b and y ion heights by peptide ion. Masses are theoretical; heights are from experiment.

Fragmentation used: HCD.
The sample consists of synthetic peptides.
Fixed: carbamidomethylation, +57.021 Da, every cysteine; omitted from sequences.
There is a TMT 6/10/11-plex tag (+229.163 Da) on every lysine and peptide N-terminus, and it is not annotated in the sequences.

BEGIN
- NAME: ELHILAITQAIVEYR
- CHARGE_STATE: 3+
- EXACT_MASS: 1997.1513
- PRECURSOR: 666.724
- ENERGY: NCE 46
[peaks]
picco 175.119 int. 21 "y1"; picco 305.182 int. 100 "b3^2+"; picco 338.182 int. 36 "y2"; picco 359.213 int. 49 "b1"; picco 361.724 int. 32 "b4^2+"
picco 418.266 int. 13 "b5^2+"; picco 453.784 int. 10 "b6^2+"; picco 467.225 int. 5 "y3"; picco 472.297 int. 93 "b2"; picco 566.293 int. 8 "y4"
picco 609.356 int. 96 "b3"; picco 679.377 int. 6 "y5"; picco 722.440 int. 9 "b4"; picco 750.414 int. 8 "y6"; picco 835.524 int. 3 "b5"
picco 878.473 int. 4 "y7"; picco 906.561 int. 2 "b6"; picco 979.521 int. 7 "y8"; picco 1092.605 int. 3 "y9"; picco 1163.642 int. 3 "y10"
picco 1276.726 int. 1 "y11"
END

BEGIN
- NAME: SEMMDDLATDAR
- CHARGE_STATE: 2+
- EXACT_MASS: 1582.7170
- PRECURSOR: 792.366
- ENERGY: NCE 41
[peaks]
picco 175.119 int. 37 "y1"; picco 246.156 int. 100 "y2"; picco 317.202 int. 11 "b1"; picco 361.183 int. 3 "y3"; picco 446.245 int. 25 "b2"
picco 462.231 int. 1 "y4"; picco 533.268 int. 4 "y5"; picco 577.285 int. 20 "b3"; picco 646.352 int. 23 "y6"; picco 708.326 int. 6 "b4"
picco 761.379 int. 10 "y7"; picco 823.353 int. 14 "b5"; picco 876.406 int. 2 "y8"; picco 938.380 int. 47 "b6"; picco 1007.446 int. 1 "y9"
picco 1051.464 int. 6 "b7"; picco 1122.501 int. 2 "b8"; picco 1138.487 int. 3 "y10"; picco 1338.575 int. 2 "b10"; picco 1409.613 int. 1 "b11"
END

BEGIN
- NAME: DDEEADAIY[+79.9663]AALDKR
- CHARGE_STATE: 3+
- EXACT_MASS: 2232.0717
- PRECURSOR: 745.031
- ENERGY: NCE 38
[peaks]
picco 175.119 int. 20 "y1"; picco 266.692 int. 100 "y2^2+"; picco 324.206 int. 9 "y3^2+"; picco 345.197 int. 11 "b1"; picco 380.748 int. 6 "y4^2+"
picco 416.266 int. 6 "y5^2+"; picco 451.785 int. 6 "y6^2+"; picco 460.224 int. 20 "b2"; picco 532.377 int. 18 "y2"; picco 573.299 int. 5 "y7^2+"
picco 589.267 int. 8 "b3"; picco 629.842 int. 5 "y8^2+"; picco 647.404 int. 7 "y3"; picco 665.360 int. 22 "y9^2+"; picco 722.874 int. 4 "y10^2+"
picco 758.392 int. 5 "y11^2+"; picco 760.488 int. 4 "y4"; picco 789.346 int. 6 "b5"; picco 822.913 int. 2 "y12^2+"; picco 831.525 int. 4 "y5"
picco 887.435 int. 2 "y13^2+"; picco 902.562 int. 5 "y6"; picco 904.373 int. 28 "b6"; picco 944.948 int. 4 "y14^2+"; picco 975.410 int. 19 "b7"
picco 1029.987 int. 4 "b14^2+"; picco 1088.495 int. 9 "b8"; picco 1145.592 int. 4 "y7"; picco 1258.676 int. 2 "y8"; picco 1329.713 int. 2 "y9"
picco 1473.598 int. 2 "b11"
END

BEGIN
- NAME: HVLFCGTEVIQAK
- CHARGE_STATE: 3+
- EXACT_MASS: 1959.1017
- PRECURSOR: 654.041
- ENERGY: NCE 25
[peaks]
picco 288.189 int. 8 "y3^2+"; picco 344.731 int. 9 "y4^2+"; picco 363.729 int. 2 "b4^2+"; picco 367.229 int. 2 "b1"; picco 376.276 int. 31 "y1"
picco 443.744 int. 6 "b5^2+"; picco 447.313 int. 54 "y2"; picco 466.298 int. 3 "b2"; picco 472.255 int. 3 "b6^2+"; picco 522.779 int. 8 "b7^2+"
picco 575.371 int. 70 "y3"; picco 579.382 int. 8 "b3"; picco 587.300 int. 100 "b8^2+"; picco 636.834 int. 70 "b9^2+"; picco 688.456 int. 46 "y4"
picco 693.376 int. 17 "b10^2+"; picco 726.450 int. 9 "b4"; picco 757.405 int. 9 "b11^2+"; picco 787.524 int. 12 "y5"; picco 792.924 int. 7 "b12^2+"
picco 886.481 int. 5 "b5"; picco 916.567 int. 4 "y6"; picco 943.502 int. 3 "b6"; picco 1017.614 int. 1 "y7"; picco 1044.550 int. 3 "b7"
picco 1074.636 int. 2 "y8"; picco 1173.592 int. 12 "b8"; picco 1272.661 int. 15 "b9"; picco 1385.745 int. 5 "b10"
END